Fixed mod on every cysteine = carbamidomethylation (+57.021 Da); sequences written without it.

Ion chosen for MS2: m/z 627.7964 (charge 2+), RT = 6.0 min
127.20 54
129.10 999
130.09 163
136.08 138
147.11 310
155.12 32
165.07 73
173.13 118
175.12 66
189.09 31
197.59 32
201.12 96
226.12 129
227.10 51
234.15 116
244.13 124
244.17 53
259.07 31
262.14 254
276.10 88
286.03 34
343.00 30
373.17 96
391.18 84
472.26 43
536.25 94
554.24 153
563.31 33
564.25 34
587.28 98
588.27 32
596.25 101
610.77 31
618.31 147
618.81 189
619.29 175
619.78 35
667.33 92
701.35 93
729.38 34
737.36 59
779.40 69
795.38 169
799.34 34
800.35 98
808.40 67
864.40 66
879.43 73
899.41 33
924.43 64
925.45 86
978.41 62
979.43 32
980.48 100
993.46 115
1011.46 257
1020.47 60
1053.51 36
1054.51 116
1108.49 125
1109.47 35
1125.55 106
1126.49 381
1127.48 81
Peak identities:
m/z 147.11: y1
m/z 262.14: y2
m/z 391.18: y3
m/z 554.24: y4
m/z 667.33: y5
m/z 795.38: y7
m/z 924.43: y8
m/z 1011.46: y9
m/z 1126.49: y10
m/z 244.13: b2
m/z 588.27: b6
m/z 701.35: b7
m/z 864.40: b8
m/z 993.46: b9
m/z 1108.49: b10
m/z 129.10: y1-H2O
m/z 130.09: y1-NH3
m/z 373.17: y3-H2O
m/z 1109.47: y10-NH3
m/z 226.12: b2-H2O
m/z 227.10: b2-NH3
m/z 619.29: p-NH3²⁺
m/z 136.08: imm(Y)
Match: KDSEGALYEDK
Confidence: secure, 99%
Mods: none; Formula: C53H83N13O22; Mass error: +0.5 ppm; Intensity explained: 59%; Bonds covered: 9 of 10; Taxon: Stylophora pistillata; Measured neutral mass: 1253.578 Da

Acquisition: Sample organism: Stylophora pistillata. The sample: material: whole body tissue; treatment: seawater pCO2 ~480 ppm (control); time: 62 days; medium: seawater at 28 C; method: Q Exactive HF, label-free. The protease used was trypsin. MS/MS fragmentation: HCD.